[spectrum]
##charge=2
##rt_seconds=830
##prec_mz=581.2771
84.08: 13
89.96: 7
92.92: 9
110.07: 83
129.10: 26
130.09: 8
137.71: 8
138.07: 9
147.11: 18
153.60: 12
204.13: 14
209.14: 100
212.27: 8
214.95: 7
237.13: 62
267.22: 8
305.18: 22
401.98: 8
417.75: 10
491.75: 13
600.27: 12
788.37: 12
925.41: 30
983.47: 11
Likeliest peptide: HVTFDEQTGK
Chance of being right: 99%
Competing matches: none in contention
Modifications: none
Monoisotopic mass: 1160.5462 Da
Intensity explained: 76%
Backbone bonds with an ion: 5 of 9
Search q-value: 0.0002
Taxon: Nitrospira moscoviensis
Observed mass: 1160.540 Da
Order not shown by the fragments: H1-V2, T3-D5, E6-Q7
Identified fragments: y(1) (147.11) | y(2) (204.13) | y(3) (305.18) | y(8) (925.41) | b(2) (237.13) | b(5) (600.27) | y(1)-H2O (129.10) | y(1)-NH3 (130.09) | a(2) (209.14) | immonium K-NH3 (84.08) | immonium H (110.07)

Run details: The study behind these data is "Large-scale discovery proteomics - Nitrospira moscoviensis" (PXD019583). The sample was obtained from Nitrospira moscoviensis. Sample conditions: run type: fraction series; strain: M-1; genome: NZ_CP011801.1; material: cells; medium: NOB mineral salts medium with nitrite; setting: membrane bioreactor, steady state; extract: soluble protein fraction, high pH reversed-phase fractionated; fraction: high pH fraction 2. Proteolysis: trypsin. For these measurements the instrument was Q Exactive.